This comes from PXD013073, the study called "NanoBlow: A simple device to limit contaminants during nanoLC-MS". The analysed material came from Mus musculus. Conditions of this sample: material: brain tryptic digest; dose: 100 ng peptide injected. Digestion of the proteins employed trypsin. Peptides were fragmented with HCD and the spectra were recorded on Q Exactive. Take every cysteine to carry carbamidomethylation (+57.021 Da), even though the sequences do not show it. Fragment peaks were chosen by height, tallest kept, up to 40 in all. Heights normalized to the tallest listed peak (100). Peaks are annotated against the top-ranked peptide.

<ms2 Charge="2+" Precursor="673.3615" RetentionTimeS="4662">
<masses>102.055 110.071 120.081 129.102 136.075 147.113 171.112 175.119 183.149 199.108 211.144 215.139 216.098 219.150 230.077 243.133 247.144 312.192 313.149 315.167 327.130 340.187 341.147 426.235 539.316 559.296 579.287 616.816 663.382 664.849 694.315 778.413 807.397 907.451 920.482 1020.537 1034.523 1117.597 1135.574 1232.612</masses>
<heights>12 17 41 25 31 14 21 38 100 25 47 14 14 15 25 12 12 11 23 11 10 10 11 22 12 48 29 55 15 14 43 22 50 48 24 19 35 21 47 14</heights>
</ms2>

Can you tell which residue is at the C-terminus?
Arginine (R).

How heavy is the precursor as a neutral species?
1344.708 Da, the result of (m/z minus 1.00728) times 2.

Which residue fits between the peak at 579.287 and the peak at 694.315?
The peaks are 115.028 apart, matching aspartate (D) with residue mass 115.027.

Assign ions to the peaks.
175.119 y(1); 579.287 y(4); 694.315 y(5); 807.397 y(6); 920.482 y(7); 1034.523 y(8); 1135.574 y(9); 1232.612 y(10); 616.816 y(10)²⁺; 211.144 b(2); 312.192 b(3); 426.235 b(4); 539.316 b(5); 183.149 a(2); 664.849 p-NH3²⁺; 171.112 internal-PT-CO; 199.108 internal-PT; 216.098 internal-TN; 313.149 internal-PTN; 102.055 Imm-E; 120.081 Imm-F

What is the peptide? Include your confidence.
LPTNLLDQFER
Assignment confidence: firm

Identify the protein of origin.
Disks large-associated protein 1 (Dlgap1, Q9D415), residues 99 to 109.

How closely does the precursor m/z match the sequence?
We calculate m/z 673.3592, so the error is +3.5 ppm.

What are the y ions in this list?
y1, y4, y5, y6, y7, y8, y9 and y10.

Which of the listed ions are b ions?
b2, b3, b4 and b5.